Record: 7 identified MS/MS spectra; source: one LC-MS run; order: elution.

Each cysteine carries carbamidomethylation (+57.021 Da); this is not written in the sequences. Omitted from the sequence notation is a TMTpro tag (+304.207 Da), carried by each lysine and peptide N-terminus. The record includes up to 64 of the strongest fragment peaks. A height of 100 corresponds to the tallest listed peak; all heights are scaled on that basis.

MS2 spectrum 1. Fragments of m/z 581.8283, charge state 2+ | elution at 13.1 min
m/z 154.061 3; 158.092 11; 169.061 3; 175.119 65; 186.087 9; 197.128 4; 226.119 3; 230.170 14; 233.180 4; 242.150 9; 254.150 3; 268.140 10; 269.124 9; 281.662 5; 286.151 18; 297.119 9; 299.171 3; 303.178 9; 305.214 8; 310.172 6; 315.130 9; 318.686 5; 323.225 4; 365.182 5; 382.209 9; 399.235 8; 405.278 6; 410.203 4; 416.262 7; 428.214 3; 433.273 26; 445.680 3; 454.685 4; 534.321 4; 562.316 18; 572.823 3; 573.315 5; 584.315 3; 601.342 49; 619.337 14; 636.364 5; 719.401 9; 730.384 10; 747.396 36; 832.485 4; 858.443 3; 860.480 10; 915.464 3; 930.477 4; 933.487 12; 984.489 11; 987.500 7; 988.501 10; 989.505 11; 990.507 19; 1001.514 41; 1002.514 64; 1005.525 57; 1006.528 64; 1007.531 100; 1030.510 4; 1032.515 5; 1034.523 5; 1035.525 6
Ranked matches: {"QEGQLQR": "99%"}
Calculated mass: 1161.6427 Da; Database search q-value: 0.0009; Residues the ladder does not order: none
Assigned peaks: 175.119 y1, 303.178 y2, 416.262 y3, 601.342 y5, 730.384 y6, 433.273 b1, 562.316 b2, 619.337 b3, 747.396 b4, 860.480 b5, 158.092 y1-17, 286.151 y2-17, 399.235 y3-17, 584.315 y5-17, 405.278 a1, 534.321 a2, 719.401 a4, 832.485 a5, 572.823 precursor-18^2+, 573.315 precursor-17^2+, 297.119 EGQ-18 internal, 299.171 GQL internal, 315.130 EGQ internal, 428.214 EGQL internal, 305.214 tag ion

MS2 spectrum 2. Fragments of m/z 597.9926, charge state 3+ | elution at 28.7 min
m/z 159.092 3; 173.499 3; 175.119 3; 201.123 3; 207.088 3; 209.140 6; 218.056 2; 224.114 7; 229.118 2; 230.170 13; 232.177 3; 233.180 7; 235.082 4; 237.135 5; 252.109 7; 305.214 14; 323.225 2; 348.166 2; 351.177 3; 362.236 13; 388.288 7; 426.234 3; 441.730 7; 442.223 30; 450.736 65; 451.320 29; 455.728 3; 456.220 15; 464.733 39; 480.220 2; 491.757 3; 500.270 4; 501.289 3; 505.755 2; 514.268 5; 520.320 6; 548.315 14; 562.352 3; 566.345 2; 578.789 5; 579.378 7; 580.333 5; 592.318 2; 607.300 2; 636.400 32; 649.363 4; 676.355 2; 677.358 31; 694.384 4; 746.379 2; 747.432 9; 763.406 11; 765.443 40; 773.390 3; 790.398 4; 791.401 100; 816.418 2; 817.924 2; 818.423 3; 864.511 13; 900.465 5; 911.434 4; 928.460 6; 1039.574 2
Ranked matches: {"GWENHVEGQK": "99%"}
Calculated mass: 1790.9561 Da; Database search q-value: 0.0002; Residues the ladder does not order: none
Assigned peaks: 451.320 y1, 579.378 y2, 636.400 y3, 765.443 y4, 864.511 y5, 501.289 y6^2+, 362.236 b1, 548.315 b2, 677.358 b3, 791.401 b4, 928.460 b5, 464.733 b5^2+, 514.268 b6^2+, 578.789 b7^2+, 607.300 b8^2+, 562.352 y2-17, 747.432 y4-18, 773.390 b4-18, 911.434 b5-17, 455.728 b5-18^2+, 456.220 b5-17^2+, 505.755 b6-17^2+, 520.320 a2, 649.363 a3, 763.406 a4, 900.465 a5, 592.318 precursor-17^3+, 201.123 VE-28 internal, 209.140 HV-28 internal, 224.114 NH-28 internal, 229.118 VE internal, 237.135 HV internal, 252.109 NH internal, 351.177 NHV internal, 480.220 ENHV internal, 159.092 immonium W, 305.214 tag ion

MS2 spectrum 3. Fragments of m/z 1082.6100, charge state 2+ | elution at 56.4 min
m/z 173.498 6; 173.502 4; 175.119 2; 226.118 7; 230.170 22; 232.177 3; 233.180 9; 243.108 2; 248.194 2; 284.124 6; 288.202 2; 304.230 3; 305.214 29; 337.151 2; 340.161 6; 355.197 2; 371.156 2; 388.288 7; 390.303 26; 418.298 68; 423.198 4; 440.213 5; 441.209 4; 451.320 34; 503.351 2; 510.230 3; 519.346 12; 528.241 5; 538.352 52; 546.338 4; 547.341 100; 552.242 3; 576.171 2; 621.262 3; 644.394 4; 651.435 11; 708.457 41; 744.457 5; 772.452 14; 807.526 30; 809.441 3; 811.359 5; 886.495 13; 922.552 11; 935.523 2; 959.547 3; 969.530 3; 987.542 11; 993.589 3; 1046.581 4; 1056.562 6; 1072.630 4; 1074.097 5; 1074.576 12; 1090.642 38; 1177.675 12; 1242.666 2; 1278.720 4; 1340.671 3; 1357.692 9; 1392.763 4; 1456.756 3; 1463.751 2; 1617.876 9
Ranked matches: {"IEPQNTSPADVGISK": "99%"}
Calculated mass: 2163.2032 Da; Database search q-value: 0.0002; Residues the ladder does not order: none
Assigned peaks: 451.320 y1, 538.352 y2, 651.435 y3, 708.457 y4, 807.526 y5, 922.552 y6, 993.589 y7, 1090.642 y8, 1177.675 y9, 1278.720 y10, 1392.763 y11, 1617.876 y13, 809.441 y13^2+, 418.298 b1, 547.341 b2, 644.394 b3, 772.452 b4, 886.495 b5, 987.542 b6, 1074.576 b7, 1242.666 b9, 1357.692 b10, 1456.756 b11, 1072.630 y8-18, 969.530 b6-18, 1056.562 b7-18, 1340.671 b10-17, 390.303 a1, 519.346 a2, 744.457 a4, 959.547 a6, 1046.581 a7, 1074.097 precursor-17^2+, 226.118 PQ internal, 243.108 QN internal, 284.124 PAD internal, 340.161 PQN internal, 371.156 SPAD internal, 440.213 PADVG internal, 441.209 PQNT internal, 528.241 PQNTS internal, 305.214 tag ion

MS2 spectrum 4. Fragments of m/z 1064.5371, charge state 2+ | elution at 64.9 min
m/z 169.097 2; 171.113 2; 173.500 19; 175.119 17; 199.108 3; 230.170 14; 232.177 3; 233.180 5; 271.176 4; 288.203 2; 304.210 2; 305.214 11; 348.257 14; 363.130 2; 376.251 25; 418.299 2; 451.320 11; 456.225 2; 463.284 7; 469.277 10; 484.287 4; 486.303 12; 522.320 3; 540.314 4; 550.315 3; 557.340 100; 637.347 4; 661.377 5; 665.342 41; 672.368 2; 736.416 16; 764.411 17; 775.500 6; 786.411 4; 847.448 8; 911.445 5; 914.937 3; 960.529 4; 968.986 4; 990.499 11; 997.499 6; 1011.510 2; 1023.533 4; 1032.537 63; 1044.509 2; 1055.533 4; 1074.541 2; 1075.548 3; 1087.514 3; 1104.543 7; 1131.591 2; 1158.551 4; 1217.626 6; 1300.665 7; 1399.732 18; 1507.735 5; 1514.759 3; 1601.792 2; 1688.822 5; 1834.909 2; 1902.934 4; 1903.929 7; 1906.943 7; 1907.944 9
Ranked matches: {"ASSDVM(ox)LNGFGGDAPTLR": "99%"}
Calculated mass: 2127.0591 Da; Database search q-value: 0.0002; Residues the ladder does not order: G9-F10, P15-T16
Assigned peaks: 175.119 y1, 288.203 y2, 486.303 y4, 557.340 y5, 672.368 y6, 786.411 y8, 990.499 y10, 1104.543 y11, 1217.626 y12, 376.251 b1, 463.284 b2, 550.315 b3, 665.342 b4, 764.411 b5, 911.445 b6, 271.176 y2-17, 469.277 y4-17, 540.314 y5-17, 1087.514 y11-17, 1300.665 y13-64, 1399.732 y14-64, 1514.759 y15-64, 1601.792 y16-64, 1688.822 y17-64, 847.448 b6-64, 960.529 b7-64, 1131.591 b9-64, 1507.735 b13-64, 348.257 a1, 522.320 a3, 637.347 a4, 736.416 a5, 1032.537 precursor-64^2+, 1055.533 precursor-18^2+, 169.097 AP internal, 171.113 PT-28 internal, 199.108 PT internal, 305.214 tag ion

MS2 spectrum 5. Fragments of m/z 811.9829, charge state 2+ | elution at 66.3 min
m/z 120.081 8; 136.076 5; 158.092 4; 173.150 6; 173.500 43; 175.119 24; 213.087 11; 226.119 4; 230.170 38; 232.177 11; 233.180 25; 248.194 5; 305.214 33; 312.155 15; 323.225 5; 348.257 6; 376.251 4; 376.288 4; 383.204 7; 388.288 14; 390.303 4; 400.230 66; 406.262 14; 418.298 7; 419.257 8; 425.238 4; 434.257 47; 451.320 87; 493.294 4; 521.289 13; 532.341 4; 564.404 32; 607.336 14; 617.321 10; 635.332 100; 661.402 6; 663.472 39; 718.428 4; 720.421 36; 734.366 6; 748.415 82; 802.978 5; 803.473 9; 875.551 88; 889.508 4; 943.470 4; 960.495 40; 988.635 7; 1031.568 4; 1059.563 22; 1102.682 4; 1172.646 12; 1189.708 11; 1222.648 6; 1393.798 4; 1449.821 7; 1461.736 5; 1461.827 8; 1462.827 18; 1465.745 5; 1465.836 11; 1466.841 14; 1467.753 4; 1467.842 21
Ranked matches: {"ESNLPDVLK": "99%"}
Calculated mass: 1621.9536 Da; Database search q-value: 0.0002; Residues the ladder does not order: P5-D6
Assigned peaks: 451.320 y1, 564.404 y2, 663.472 y3, 875.551 y5, 988.635 y6, 1102.682 y7, 1189.708 y8, 434.257 b1, 521.289 b2, 635.332 b3, 748.415 b4, 960.495 b6, 1059.563 b7, 1172.646 b8, 617.321 b3-18, 943.470 b6-17, 406.262 a1, 493.294 a2, 607.336 a3, 720.421 a4, 1031.568 a7, 802.978 precursor-18^2+, 803.473 precursor-17^2+, 213.087 PD internal, 312.155 PDV internal, 425.238 LPDV internal, 305.214 tag ion

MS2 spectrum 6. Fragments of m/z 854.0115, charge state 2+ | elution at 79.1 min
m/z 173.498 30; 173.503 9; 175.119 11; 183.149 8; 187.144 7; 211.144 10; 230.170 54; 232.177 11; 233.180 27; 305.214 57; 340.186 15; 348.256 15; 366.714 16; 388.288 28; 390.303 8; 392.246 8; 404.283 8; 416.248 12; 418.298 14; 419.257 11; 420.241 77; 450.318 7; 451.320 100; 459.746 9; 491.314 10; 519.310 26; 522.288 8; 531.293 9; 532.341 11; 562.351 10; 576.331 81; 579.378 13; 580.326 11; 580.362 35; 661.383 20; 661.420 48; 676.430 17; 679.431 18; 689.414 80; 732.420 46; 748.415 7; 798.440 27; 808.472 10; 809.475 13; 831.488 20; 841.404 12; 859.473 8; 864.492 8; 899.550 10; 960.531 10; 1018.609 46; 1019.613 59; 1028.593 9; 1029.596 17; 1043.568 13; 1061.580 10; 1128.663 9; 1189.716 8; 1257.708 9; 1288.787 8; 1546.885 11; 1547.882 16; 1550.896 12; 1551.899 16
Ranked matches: {"DVGLPLEVEK": "99%"}
Calculated mass: 1706.0111 Da; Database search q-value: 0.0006; Residues the ladder does not order: P5-L6
Assigned peaks: 451.320 y1, 580.362 y2, 679.431 y3, 808.472 y4, 1018.609 y6, 420.241 b1, 519.310 b2, 576.331 b3, 689.414 b4, 899.550 b6, 1028.593 b7, 562.351 y2-18, 661.420 y3-18, 392.246 a1, 491.314 a2, 183.149 LP-28 internal, 211.144 LP internal, 340.186 PLE internal, 305.214 tag ion, 1019.613 y6 isotope

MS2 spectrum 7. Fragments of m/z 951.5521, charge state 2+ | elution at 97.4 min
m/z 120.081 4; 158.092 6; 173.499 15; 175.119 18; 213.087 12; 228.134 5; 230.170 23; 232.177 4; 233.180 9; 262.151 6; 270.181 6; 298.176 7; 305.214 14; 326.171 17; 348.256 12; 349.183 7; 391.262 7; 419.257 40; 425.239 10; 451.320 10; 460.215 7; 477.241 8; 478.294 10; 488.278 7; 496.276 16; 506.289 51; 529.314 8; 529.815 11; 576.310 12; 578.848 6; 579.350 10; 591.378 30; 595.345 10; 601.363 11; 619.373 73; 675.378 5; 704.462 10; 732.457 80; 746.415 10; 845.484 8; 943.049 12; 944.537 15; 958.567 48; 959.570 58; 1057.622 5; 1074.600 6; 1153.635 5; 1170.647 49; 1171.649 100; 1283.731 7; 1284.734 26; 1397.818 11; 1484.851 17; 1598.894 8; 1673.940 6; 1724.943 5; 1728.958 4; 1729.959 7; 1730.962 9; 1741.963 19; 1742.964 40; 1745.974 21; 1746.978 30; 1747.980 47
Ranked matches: {"NSLLPDIVAVVQSSR": "99%"}
Calculated mass: 1901.0907 Da; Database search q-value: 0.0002; Residues the ladder does not order: P5-D6
Assigned peaks: 175.119 y1, 262.151 y2, 349.183 y3, 477.241 y4, 576.310 y5, 675.378 y6, 746.415 y7, 845.484 y8, 958.567 y9, 1170.647 y11, 1283.731 y12, 419.257 b1, 506.289 b2, 619.373 b3, 732.457 b4, 944.537 b6, 1057.622 b7, 158.092 y1-17, 460.215 y4-17, 488.278 b2-18, 601.363 b3-18, 391.262 a1, 478.294 a2, 591.378 a3, 704.462 a4, 213.087 PD internal, 228.134 VQ internal, 270.181 VAV internal, 326.171 LPD internal, 425.239 PDIV internal, 496.276 PDIVA internal, 595.345 PDIVAV internal, 305.214 tag ion, 959.570 y9 isotope

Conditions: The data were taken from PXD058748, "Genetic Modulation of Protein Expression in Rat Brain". Origin (species): Rattus norvegicus. Digestion protease: trypsin. The measurements used Orbitrap Fusion as the mass spectrometer and HCD for fragmentation.